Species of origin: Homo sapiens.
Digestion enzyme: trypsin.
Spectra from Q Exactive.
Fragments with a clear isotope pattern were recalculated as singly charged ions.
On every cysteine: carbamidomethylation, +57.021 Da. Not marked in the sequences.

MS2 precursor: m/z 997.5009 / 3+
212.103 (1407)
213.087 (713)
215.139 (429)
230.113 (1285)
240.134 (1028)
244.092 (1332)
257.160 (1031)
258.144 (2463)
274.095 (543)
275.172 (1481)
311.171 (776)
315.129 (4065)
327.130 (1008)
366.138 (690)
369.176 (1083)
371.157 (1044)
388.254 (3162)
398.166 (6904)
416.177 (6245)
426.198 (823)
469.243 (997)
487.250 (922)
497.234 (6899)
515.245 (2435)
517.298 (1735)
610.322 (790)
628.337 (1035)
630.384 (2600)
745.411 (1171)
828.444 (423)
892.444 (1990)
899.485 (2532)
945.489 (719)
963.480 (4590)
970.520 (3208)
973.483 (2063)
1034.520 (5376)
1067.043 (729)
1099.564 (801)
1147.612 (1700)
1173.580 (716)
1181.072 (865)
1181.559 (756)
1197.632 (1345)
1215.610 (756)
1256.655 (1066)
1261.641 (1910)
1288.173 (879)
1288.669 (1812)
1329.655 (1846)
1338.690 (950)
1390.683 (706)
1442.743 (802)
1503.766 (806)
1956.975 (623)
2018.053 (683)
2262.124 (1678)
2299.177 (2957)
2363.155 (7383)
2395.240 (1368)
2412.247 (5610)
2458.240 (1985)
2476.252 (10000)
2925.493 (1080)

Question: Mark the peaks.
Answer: 212.10 -> QT-H2O internal; 215.14 -> LT internal; 230.11 -> QT internal; 244.09 -> DQ internal; 257.16 -> y2-H2O; 258.14 -> y2-NH3; 275.17 -> y2; 315.13 -> b3; 388.25 -> y3; 398.17 -> b4-H2O; 416.18 -> b4; 487.25 -> a5; 497.23 -> b5-H2O; 515.25 -> b5; 517.30 -> y4; 610.32 -> b6-H2O; 628.34 -> b6; 630.38 -> y5; 745.41 -> y6; 828.44 -> y7-CH4SO; 892.44 -> y7; 899.49 -> y8-CH4SO; 963.48 -> y8; 970.52 -> y9-CH4SO; 1034.52 -> y9; 1067.04 -> y18 2+; 1147.61 -> y10; 1173.58 -> y20-NH3 2+; 1181.07 -> b21 2+; 1261.64 -> y11; 1288.17 -> y22 2+; 1288.67 -> y22 2+ isotope; 1338.69 -> y23 2+; 1390.68 -> y12; 1503.77 -> y13; 1956.98 -> b17; 2018.05 -> y17; 2262.12 -> y19; 2299.18 -> y20-CH4SO; 2363.16 -> y20; 2412.25 -> y21-CH4SO; 2458.24 -> y21-H2O; 2476.25 -> y21

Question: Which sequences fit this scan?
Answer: ADQTVLTEDEKKELENLAAM[+15.9949]DLELQK
Reliability: high, 99%